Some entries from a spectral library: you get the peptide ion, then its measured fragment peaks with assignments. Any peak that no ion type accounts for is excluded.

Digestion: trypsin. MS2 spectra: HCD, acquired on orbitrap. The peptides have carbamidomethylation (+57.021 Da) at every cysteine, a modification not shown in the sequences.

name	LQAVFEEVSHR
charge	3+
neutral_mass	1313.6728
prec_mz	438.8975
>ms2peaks
120.0810(100) "imm. F"
175.1195(27) "y1"
242.1481(34) "b2"
399.2092(64) "y3"
452.2193(45) "y7^2"
498.2772(43) "y4"
627.3201(68) "y5"
756.3645(62) "y6"
903.4318(49) "y7"
Est. probability: 0.99

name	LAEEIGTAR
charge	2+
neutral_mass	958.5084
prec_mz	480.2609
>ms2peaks
157.1332(76) "a2"
175.1193(43) "y1"
185.1278(57) "b2"
314.1714(14) "b3"
330.1306(11) "int(AEE)"
347.2020(11) "y3"
404.2264(84) "y4"
517.3079(69) "y5"
646.3486(52) "y6"
758.3795(12) "y7-NH3"
775.3936(100) "y7"
846.4341(63) "y8"
Est. probability: 0.99